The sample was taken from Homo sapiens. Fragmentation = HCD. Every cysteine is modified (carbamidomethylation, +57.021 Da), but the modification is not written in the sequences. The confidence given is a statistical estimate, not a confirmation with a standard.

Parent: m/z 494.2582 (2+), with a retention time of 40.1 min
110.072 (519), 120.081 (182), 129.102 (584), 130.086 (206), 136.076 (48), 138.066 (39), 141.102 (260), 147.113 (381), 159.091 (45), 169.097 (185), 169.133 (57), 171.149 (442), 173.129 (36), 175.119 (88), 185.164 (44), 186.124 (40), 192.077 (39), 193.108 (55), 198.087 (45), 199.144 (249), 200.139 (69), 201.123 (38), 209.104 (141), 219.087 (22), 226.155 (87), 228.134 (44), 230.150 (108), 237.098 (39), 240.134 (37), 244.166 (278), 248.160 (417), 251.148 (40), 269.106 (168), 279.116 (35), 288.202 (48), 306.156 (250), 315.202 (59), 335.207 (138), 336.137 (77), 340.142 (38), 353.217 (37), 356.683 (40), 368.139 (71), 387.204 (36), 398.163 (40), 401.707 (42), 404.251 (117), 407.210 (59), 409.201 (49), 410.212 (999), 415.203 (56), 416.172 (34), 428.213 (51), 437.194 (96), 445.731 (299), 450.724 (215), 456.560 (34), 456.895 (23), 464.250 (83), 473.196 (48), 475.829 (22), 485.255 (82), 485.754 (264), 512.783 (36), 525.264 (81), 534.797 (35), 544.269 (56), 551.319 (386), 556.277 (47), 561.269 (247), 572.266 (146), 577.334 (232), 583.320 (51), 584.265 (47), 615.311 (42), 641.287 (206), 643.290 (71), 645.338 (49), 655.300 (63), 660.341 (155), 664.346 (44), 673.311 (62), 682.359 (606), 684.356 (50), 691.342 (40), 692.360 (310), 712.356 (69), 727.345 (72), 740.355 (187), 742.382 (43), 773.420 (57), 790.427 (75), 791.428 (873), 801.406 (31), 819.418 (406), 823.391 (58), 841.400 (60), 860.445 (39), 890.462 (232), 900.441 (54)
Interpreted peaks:
147.113,y1
248.160,y2
404.251,y4
551.319,y5
682.359,y6
819.418,y7
410.212,y7^2+
890.462,y8
445.731,y8^2+
169.097,b2
306.156,b3
437.194,b4
584.265,b5
641.287,b6
740.355,b7
841.400,b8
129.102,y1-H2O
130.086,y1-NH3
230.150,y2-H2O
664.346,y6-H2O
801.406,y7-H2O
823.391,b8-H2O
141.102,a2
409.201,a4
712.356,a7
485.255,parent-H2O^2+
173.129,internal VT-CO
201.123,internal VT
209.104,internal AH
269.106,internal HM
279.116,internal MF
336.137,internal MFG
340.142,internal AHM
416.172,internal HMF
473.196,internal HMFG
110.072,H immonium
120.081,F immonium
Candidates, best first:
1. PAHMFGVTK (secure)
Mods: none
Calculated monoisotopic mass: 986.5008 Da
Mass error: +1.1 ppm
Share of listed intensity explained: 56%
Organism: Homo sapiens
Order not fixed by the main ion series: none